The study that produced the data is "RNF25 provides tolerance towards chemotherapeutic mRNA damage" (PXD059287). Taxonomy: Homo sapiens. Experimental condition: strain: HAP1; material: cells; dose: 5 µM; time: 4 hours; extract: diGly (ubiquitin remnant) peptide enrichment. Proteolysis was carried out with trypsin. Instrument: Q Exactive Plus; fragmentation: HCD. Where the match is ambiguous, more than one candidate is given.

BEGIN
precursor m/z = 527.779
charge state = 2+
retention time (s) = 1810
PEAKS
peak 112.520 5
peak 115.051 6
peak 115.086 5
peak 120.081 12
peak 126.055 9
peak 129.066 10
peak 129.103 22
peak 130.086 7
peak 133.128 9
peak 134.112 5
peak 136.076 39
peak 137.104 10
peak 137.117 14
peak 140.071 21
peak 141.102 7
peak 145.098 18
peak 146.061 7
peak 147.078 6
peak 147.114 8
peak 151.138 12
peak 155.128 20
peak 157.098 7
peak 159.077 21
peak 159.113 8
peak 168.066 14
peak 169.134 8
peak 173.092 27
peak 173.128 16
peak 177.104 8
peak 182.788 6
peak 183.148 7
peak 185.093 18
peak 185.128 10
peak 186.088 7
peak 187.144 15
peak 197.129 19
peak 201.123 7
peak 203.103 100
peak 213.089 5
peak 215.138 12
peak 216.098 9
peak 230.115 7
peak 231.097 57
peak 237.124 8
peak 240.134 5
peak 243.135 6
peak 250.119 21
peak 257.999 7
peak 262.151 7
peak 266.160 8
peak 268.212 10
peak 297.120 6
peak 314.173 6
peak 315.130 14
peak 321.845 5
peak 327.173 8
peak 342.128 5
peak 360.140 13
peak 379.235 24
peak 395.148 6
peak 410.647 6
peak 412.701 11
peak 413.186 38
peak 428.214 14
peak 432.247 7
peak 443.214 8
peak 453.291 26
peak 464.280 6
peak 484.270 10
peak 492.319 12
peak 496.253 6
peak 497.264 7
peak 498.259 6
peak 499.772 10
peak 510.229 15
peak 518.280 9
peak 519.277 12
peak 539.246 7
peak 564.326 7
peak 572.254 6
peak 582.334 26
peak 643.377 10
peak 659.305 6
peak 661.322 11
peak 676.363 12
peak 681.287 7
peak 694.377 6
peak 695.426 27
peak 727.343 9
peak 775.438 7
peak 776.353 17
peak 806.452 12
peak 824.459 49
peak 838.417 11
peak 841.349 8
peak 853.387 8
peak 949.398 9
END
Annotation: y1-H2O (137.117); y1 (155.128); a2 (203.103); b2-H2O (213.089); b2 (231.097); y2 (268.212); internal EGQ-H2O (297.120); internal EGQ (315.130); b3-H2O (342.128); b3 (360.140); internal LEGQ (428.214); y4 (453.291); y5-H2O (564.326); y5 (582.334); y7-H2O (806.452); y7 (824.459)
Proposed peptides:
#1 TEELEGQIK[Label:13C(6)15N(2)] [0.99]
Calculated mass: 1053.5434 Da
Explained intensity: 30%
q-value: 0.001
Order not shown by the fragments: T1-E2, G6-Q7